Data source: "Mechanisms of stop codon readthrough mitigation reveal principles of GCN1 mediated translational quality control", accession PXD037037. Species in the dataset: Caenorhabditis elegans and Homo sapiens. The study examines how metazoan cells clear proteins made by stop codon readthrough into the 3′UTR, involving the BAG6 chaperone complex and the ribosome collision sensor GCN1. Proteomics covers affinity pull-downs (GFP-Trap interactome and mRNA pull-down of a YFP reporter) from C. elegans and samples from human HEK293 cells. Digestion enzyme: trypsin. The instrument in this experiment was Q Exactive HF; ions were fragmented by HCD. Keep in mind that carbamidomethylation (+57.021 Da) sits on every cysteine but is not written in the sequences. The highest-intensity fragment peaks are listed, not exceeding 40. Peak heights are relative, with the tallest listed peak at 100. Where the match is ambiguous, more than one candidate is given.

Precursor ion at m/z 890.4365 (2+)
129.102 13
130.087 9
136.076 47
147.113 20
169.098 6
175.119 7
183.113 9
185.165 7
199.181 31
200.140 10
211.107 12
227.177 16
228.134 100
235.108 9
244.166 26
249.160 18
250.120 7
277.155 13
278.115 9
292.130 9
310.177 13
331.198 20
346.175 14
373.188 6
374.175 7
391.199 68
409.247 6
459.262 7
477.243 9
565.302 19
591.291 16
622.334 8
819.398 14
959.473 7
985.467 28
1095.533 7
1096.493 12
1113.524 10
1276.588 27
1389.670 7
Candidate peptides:
#1 LNYLYQGTFDSFSPK: near certain, 99%
Molecular formula: C84H118N18O25
Calculated monoisotopic mass: 1778.8516 Da
Precursor error: +3.9 ppm
From protein: P-granule-associated novel protein 1 (pan-1, Q9U3A0)
Residues: 432-446
Organism: Caenorhabditis elegans
Residues whose order the peaks leave open: L1-N2, G7-D10, S11-F12
Ion assignments: 228.134 = b2, 391.199 = b3, 136.076 = Imm-Y, 985.467 = y9, 1276.588 = y11, 244.166 = y2, 331.198 = y3, 147.113 = y1, 565.302 = y5, 249.160 = internal-YL-CO, 277.155 = internal-YL, 129.102 = y1-H2O, 211.107 = b2-NH3, 1096.493 = y10-NH3, 1113.524 = y10, 200.140 = a2, 292.130 = internal-YQ, 235.108 = internal-SF, 130.087 = y1-NH3, 278.115 = internal-NY, 250.120 = internal-NY-CO, 374.175 = b3-NH3, 1389.670 = y12, 373.188 = b3-H2O